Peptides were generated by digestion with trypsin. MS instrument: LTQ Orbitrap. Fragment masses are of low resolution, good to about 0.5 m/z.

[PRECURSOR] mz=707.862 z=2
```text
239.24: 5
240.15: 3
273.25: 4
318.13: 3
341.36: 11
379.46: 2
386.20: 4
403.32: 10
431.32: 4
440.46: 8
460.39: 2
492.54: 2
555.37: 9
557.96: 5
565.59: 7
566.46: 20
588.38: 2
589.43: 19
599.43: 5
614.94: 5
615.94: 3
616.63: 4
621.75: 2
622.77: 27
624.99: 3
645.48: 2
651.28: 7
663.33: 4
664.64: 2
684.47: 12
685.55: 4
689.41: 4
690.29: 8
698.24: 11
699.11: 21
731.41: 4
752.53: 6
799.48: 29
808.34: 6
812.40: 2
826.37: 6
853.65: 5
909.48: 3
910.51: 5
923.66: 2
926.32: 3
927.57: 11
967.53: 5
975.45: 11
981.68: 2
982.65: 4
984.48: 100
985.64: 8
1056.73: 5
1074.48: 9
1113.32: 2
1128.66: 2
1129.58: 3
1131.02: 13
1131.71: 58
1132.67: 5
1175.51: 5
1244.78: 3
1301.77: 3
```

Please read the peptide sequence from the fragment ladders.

Precursor: m/z 707.862; charge: 2+; neutral mass: 1413.709 Da.

y ladder, read from the C-terminal end, beginning with water plus a proton (19.018):
y 341.36: +322.34 = a stretch that the mass alone does not identify
y 440.46: +99.10 = V
y 555.37: +114.91 = D
y 684.47: +129.10 = E
y 799.48: +115.01 = D
y 927.57: +128.09 = K/Q
y 984.48: +56.91 = G
y 1131.71: +147.23 = F
y 1301.77: +170.06 = possibly A + V, or G + L/I (order not shown)
Step from the last y ion to MH+: 112.95 = L/I

Beginning at a proton (1.007), read the b ions from the N-terminus:
b 431.32: +430.31 = a stretch that the mass alone does not identify
b 616.63: +185.31 = possibly A + N, or G + K/Q (order not shown)
b 731.41: +114.78 = D
b 975.45: +244.04 = possibly D + E, or F + P, or L/I + M, or M(+15.99) + P (order not shown)
b 1074.48: +99.03 = V
b 1175.51: +101.03 = T
From the last b ion to the whole peptide (MH+, less water): 221.20 = a stretch that the mass alone does not identify

What the steps support is L<gap 170.06>FG(K/Q)DEDVT<gap 221.20>; they leave the rest open. Any L could be I.

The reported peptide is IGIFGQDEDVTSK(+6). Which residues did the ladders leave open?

170.06 = GI (calculated 170.106)
221.20 = SK(+6) (calculated 221.147)
Whole peptide: calculated 1413.708 Da, measured 1413.709.

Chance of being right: 0.99
Peak assignments: y3 at 341.36, a4 at 403.32, b4 at 431.32, y4 at 440.46, a5 at 460.39, y5 at 555.37, y10^2 at 566.46, b6-NH3 at 599.43, b6 at 616.63, y11^2 at 622.77, y6 at 684.47, y6 M+1 at 685.55, parent-H2O^2 at 699.11, b7 at 731.41, y7 at 799.48, y8-H2O at 909.48, y8-NH3 at 910.51, y8 at 927.57, y9-NH3 at 967.53, b9 at 975.45, y9 at 984.48, y9 M+1 at 985.64, b10-H2O at 1056.73, b10 at 1074.48, y10 at 1131.71, y10 M+1 at 1132.67, b11 at 1175.51, y12 at 1301.77